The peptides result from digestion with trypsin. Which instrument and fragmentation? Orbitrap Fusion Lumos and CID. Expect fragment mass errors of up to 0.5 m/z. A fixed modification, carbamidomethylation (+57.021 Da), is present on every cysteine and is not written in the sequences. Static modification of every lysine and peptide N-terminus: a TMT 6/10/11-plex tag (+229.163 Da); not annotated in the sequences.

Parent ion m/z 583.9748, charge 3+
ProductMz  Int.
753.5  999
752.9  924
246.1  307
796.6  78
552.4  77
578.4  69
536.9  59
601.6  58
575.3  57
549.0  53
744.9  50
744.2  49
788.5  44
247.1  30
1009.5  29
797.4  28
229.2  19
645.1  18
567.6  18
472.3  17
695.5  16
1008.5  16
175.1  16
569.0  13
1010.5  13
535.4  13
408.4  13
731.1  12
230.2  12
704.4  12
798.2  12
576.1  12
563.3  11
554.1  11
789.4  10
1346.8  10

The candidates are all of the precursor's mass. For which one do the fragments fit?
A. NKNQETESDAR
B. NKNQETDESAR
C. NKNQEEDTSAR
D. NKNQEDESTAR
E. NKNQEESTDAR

Answer: E
b and y ions matched: 8 for A, 8 for B, 9 for C, 8 for D and 11 for E.

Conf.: secure
Assignments: y2 246.1, b5²⁺ 536.9, b6²⁺ 601.6, b9²⁺ 752.9, b10²⁺ 788.5